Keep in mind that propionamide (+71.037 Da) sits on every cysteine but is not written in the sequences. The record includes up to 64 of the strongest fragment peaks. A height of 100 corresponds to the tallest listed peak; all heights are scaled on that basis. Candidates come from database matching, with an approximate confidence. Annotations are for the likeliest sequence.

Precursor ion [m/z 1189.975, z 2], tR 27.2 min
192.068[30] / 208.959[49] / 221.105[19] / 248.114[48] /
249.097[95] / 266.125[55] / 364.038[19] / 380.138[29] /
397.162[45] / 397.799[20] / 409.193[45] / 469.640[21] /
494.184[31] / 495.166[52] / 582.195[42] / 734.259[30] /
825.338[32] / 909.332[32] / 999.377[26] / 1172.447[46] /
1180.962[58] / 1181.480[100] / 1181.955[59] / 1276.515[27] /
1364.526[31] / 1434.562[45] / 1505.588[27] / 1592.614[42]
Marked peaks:
ion	m/z
b2-H2O+	248.114
b2-NH3+	249.097
b2+	266.125
b3-NH3+	380.138
b3+	397.162
y3+	409.193
b4-H2O+	494.184
b4-NH3+	495.166
b5-NH3+	582.195
y6+	825.338
b10-NH3+	999.377
b12-H2O+	1172.447
prec-H2O++	1180.962
prec-NH3++	1181.480
y10+	1276.515
y12+	1434.562
Leading candidate: QHMDSSTSAASSSNYCNQMMK
Estimated probability: 0.90
Molecular formula: C92H147N29O37S4 | Theoretical neutral mass: 2377.9396 Da | Matched intensity: 67% | Bonds covered: 6 of 20 | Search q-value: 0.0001 | Protein: Ribonuclease pancreatic (RNASE1, P61823) | Location: 37-57 | Organism: Bos taurus | Order not fixed by the main ion series: Q1-H2, D4-A9, A10-S11, S12-Y15, C16-Q18, M19-K21

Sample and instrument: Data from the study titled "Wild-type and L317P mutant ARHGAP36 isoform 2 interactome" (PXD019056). The origin of the sample is Mus musculus. Sample conditions: strain: NIH-3T3; material: fibroblast cells; treatment: retroviral transduction of ARHGAP36-LAP; time: 24 hours after transduction; medium: DMEM with 10% calf serum; extract: LAP tandem affinity purification (anti-GFP and S-protein beads), on-bead digest. Digest: trypsin.